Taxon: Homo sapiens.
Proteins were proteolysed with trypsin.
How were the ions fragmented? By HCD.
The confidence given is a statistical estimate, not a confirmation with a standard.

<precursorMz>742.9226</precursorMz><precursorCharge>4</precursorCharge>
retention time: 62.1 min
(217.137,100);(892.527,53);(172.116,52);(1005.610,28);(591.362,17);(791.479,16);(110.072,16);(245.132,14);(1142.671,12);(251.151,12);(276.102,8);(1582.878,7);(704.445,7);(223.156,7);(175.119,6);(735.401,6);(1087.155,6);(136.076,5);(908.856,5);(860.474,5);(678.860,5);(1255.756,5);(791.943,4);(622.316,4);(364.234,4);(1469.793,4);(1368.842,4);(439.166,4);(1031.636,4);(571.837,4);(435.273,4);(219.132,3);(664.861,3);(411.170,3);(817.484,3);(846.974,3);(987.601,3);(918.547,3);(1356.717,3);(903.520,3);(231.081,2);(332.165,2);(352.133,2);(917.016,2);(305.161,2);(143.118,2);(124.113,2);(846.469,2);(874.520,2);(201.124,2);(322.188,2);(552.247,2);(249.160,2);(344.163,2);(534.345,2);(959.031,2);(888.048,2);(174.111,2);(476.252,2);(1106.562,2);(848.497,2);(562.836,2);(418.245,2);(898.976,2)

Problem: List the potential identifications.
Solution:
1. MISGMYLGEIVRHILLHLTSLGVLFR [99%]

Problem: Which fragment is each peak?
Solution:
- 110.072: Imm-H
- 136.076: Imm-Y
- 175.119: y1
- 201.124: internal-IS
- 217.137: a2
- 223.156: internal-HI-CO
- 245.132: b2
- 251.151: internal-HI
- 276.102: internal-SGM
- 305.161: y2-NH3
- 322.188: y2
- 332.165: b3
- 352.133: internal-GMY
- 364.234: internal-HIL
- 418.245: y3-NH3
- 435.273: y3
- 439.166: internal-SGMY
- 534.345: y4
- 562.836: y10-H2O^2+
- 571.837: y10^2+
- 591.362: y5
- 704.445: y6
- 791.479: y7
- 874.520: y8-H2O
- 888.048: y15^2+
- 892.527: y8
- 908.856: y24^3+
- 987.601: y9-H2O
- 1005.610: y9
- 1087.155: y19^2+
- 1142.671: y10
- 1255.756: y11
- 1368.842: y12

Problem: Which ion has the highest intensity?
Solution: The peak at m/z 217.137 comes from a2, that is, the first 2 residues (MI), charge 1+, minus CO.

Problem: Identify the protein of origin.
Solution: Hexokinase-3 (HK3, P52790), residues 750 to 775.

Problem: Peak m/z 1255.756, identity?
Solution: The annotation at m/z 1255.756 is y11, which stands for the last 11 residues (LHLTSLGVLFR), charge 1+.